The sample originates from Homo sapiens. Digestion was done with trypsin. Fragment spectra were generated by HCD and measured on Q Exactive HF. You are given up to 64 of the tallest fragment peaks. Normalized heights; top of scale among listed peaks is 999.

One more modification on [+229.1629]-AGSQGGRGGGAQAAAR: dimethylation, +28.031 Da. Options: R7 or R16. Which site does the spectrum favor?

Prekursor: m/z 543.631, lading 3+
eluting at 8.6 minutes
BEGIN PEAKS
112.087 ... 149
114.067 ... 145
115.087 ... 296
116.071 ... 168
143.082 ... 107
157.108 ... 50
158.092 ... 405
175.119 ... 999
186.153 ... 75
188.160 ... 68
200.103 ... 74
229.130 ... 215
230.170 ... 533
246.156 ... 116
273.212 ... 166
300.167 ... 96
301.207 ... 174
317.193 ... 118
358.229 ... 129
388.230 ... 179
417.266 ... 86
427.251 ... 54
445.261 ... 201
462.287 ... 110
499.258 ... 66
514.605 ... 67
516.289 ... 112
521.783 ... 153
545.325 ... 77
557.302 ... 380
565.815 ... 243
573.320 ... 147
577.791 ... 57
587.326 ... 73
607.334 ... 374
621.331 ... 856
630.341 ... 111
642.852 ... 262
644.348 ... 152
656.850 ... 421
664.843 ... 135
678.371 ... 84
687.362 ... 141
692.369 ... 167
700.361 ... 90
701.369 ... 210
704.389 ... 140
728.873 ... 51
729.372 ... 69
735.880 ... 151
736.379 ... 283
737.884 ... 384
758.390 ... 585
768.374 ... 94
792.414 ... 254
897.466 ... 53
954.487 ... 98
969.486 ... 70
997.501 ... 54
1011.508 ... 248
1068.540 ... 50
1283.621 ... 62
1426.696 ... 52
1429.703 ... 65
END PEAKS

R7 bears the modification, and the peptide is [+229.1629]-AGSQGGR[+28.0313]GGGAQAAAR. y1 at 175.119, b12^2+ at 621.331 and y9 at 758.390 will fit R7 but will not fit R16.

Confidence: 90%
Peak assignments: 175.119 -> y1, 621.331 -> b12^2+, 758.390 -> y9, 230.170 -> whole tag, 656.850 -> b13^2+, 158.092 -> y1-NH3, 557.302 -> b11^2+, 115.087 -> internal-AA-CO, 229.130 -> y2-NH3, 701.369 -> y8, 445.261 -> b3, 388.230 -> y4, 301.207 -> b1, 692.369 -> b14^2+, 273.212 -> a1, 521.783 -> b10^2+, 644.348 -> y7, 112.087 -> Imm-R-NH3, 573.320 -> b4, 687.362 -> b6, 664.843 -> y15^2+, 358.229 -> b2, 317.193 -> y3, 246.156 -> y2, 516.289 -> y5, 630.341 -> b5, 143.082 -> internal-AA, 300.167 -> y3-NH3, 417.266 -> a3, 545.325 -> a4, 200.103 -> internal-AQ, 587.326 -> y6, 499.258 -> y5-NH3, 427.251 -> b3-H2O, 157.108 -> y1-H2O